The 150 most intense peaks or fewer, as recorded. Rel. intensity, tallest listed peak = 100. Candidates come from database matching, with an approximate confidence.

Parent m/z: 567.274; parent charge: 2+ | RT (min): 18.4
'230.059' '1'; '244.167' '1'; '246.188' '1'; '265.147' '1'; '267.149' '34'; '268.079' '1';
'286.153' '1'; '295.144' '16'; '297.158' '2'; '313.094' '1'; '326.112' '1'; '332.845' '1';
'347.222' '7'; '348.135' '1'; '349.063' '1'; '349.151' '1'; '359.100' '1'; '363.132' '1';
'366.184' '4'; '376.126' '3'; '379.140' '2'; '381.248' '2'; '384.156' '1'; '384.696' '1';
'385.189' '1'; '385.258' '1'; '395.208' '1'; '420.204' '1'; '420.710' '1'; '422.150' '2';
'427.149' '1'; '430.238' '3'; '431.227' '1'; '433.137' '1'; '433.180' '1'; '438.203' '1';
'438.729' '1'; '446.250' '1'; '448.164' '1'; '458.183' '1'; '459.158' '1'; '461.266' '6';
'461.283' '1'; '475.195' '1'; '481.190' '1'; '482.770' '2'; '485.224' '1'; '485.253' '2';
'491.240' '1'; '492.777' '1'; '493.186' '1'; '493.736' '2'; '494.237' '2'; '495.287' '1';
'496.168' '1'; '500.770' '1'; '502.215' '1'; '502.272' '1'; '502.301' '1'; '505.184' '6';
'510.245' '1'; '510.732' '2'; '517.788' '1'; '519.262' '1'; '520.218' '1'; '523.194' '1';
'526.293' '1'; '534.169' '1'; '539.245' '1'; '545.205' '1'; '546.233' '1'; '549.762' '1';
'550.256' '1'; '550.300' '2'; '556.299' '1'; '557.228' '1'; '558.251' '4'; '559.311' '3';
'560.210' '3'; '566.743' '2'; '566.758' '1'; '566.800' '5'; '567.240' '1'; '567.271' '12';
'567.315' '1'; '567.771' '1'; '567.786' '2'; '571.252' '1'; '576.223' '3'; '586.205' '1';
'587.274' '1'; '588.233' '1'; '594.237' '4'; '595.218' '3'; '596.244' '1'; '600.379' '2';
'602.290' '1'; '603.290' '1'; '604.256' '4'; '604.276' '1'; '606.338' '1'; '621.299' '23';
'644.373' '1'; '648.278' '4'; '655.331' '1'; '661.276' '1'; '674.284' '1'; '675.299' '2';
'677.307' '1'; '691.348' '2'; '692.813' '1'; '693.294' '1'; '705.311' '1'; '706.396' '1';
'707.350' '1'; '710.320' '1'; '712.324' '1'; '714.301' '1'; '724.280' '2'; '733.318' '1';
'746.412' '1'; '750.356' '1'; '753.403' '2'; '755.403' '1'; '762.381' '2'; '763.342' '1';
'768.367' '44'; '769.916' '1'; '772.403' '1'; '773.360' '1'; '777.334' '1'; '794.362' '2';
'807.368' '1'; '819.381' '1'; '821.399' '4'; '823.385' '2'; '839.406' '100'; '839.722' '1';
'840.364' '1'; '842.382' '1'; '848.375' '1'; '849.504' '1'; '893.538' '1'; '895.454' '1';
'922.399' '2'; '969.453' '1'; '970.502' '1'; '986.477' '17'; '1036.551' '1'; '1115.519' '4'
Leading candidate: FFAFC[Carbamidomethyl]NTVK
ID confidence: 99%
PTMs: carbamidomethylation on C5 | Calculated monoisotopic mass: 1132.5376 Da | Explained intensity: 62% | Bonds covered: 6 of 8 | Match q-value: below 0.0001 | Protein: Nicotinate-nucleotide adenylyltransferase (Amuc_2124, B2UPQ5) | Taxon: Akkermansia muciniphila | Precursor neutral mass: 1132.533 Da | Order not shown by the fragments: T7-K9
Annotation: y7 = 839.406, y6 = 768.367, a2 = 267.149, y5 = 621.299, y8 = 986.477, b2 = 295.144, prec++ = 567.271, y3 = 347.222, y4 = 461.266, y7-H2O = 821.399, b3 = 366.184, int C[Carbamidomethyl]NT = 376.126, int AFC[Carbamidomethyl] = 379.140, y8++ = 493.736, y8++ M+1 = 494.237, int FC[Carbamidomethyl]N = 422.150, y5-NH3 = 604.276, prec++ M+1 = 567.771, int FC[Carbamidomethyl]NT = 523.194, int AFC[Carbamidomethyl]N = 493.186, y6++ = 384.696, y8-NH3++ = 485.224, int C[Carbamidomethyl]NTV = 475.195, y6-H2O = 750.356, y7++ = 420.204, y8-NH3 = 969.453

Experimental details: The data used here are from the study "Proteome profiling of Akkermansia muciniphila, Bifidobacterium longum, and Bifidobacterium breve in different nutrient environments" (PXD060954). The biological material was derived from Akkermansia muciniphila ATCC BAA-835. Recorded for this sample: strain: ATCC BAA-835; treatment: monoculture; medium: BHI base medium; material: cell pellet; time: 24 h. Digested with trypsin. Tandem mass spectra were obtained on timsTOF Pro.